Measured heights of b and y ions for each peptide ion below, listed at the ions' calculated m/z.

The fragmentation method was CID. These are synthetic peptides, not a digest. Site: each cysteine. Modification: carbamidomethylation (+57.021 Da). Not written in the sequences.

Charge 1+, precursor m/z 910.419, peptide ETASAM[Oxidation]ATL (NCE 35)
302.135 6 b3
304.187 1 y3
389.167 1 b4
451.222 37 y4
460.204 30 b5
522.259 16 y5
607.239 36 b6
609.291 29 y6
678.276 75 b7
680.328 34 y7
779.324 100 b8
781.376 2 y8

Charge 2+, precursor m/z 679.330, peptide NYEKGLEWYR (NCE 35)
278.114 14 b2
338.182 5 y2
353.182 1 b6++
407.156 23 b3
476.256 12 y7++
524.262 25 y3
535.251 3 b4
540.777 14 y8++
592.273 3 b5
592.275 3 b9++
622.309 17 y9++
653.304 24 y4
705.357 5 b6
766.388 11 y5
823.410 100 y6
834.399 9 b7
951.505 40 y7
1020.479 3 b8
1080.547 26 y8
1183.542 3 b9
1243.611 1 y9

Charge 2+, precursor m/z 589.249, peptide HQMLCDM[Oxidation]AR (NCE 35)
175.119 1 y1
246.156 2 y2
255.628 1 b4++
266.125 32 b2
334.628 2 y5++
335.644 1 b5++
391.170 7 y6++
393.157 21 b6++
393.191 21 y3
397.165 9 b3
466.675 1 b7++
508.218 12 y4
510.249 10 b4
520.720 18 y8++
668.249 22 y5
670.280 4 b5
781.333 29 y6
785.307 21 b6
912.374 100 y7
932.342 2 b7
1003.379 2 b8
1040.432 27 y8

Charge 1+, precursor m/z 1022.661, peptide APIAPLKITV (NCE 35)
353.218 2 b4
450.271 2 b5
460.313 6 y4
563.355 13 b6
573.397 1 y5
670.450 41 y6
691.450 32 b7
741.487 32 y7
804.534 100 b8
854.571 3 y8
905.582 54 b9
951.624 2 y9

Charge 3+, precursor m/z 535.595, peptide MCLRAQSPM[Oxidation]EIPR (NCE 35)
175.119 20 y1
193.132 1 y3++
257.653 4 y4++
272.172 21 y2
281.135 9 b4++
292.078 23 b2
331.171 7 y5++
379.697 97 y6++
380.683 8 b6++
385.256 14 y3
405.162 14 b3
423.213 34 y7++
424.199 20 b7++
472.726 24 b8++
487.242 20 y8++
514.298 70 y4
546.243 5 b9++
561.264 9 b4
600.811 21 y10++
610.765 11 b10++
632.301 7 b5
657.353 100 y11++
661.334 6 y5
667.307 10 b11++
737.369 65 y12++
758.387 26 y6
760.359 24 b6
845.419 11 y7
847.391 28 b7
944.444 1 b8
973.477 2 y8
1091.479 1 b9

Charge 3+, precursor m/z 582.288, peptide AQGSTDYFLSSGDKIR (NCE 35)
175.119 1 y1
200.103 100 b2
208.653 3 y3++
257.124 12 b3
266.166 1 y4++
288.203 2 y2
294.677 1 y5++
338.193 3 y6++
344.156 3 b4
381.709 6 y7++
416.298 8 y3
438.251 7 y8++
445.204 2 b5
511.785 10 y9++
531.325 1 y4
560.231 5 b6
588.346 4 y5
593.317 35 y10++
650.830 34 y11++
675.378 5 y6
701.354 98 y12++
723.294 2 b7
729.331 1 b14++
744.870 79 y13++
762.410 9 y7
785.873 2 b15++
837.410 4 y15++
870.363 2 b8
875.495 3 y8
983.447 1 b9
1022.563 2 y9
1070.479 1 b10
1185.626 1 y10
1329.559 2 b13
1488.733 1 y13

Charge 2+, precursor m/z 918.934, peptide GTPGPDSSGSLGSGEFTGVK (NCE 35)
303.203 1 y3
313.151 1 b4
404.250 1 y4
410.203 1 b5
525.230 1 b6
541.280 1 y11++
551.319 1 y5
612.262 1 b7
613.307 1 y13++
680.361 1 y6
699.294 1 b8
714.336 1 y15++
737.383 1 y7
756.316 1 b9
762.862 2 y16++
791.373 1 y17++
824.415 1 y8
839.900 100 y18++
843.348 1 b10
881.436 3 y9
890.423 1 y19++
956.432 1 b11
994.520 1 y10
1013.453 1 b12
1081.552 1 y11
1100.485 1 b13
1138.574 2 y12
1157.507 1 b14
1225.606 1 y13
1286.550 1 b15
1312.638 3 y14
1427.665 1 y15
1433.618 1 b16
1524.718 1 y16
1534.666 1 b17
1581.739 1 y17
1591.687 1 b18
1678.792 1 y18
1690.755 1 b19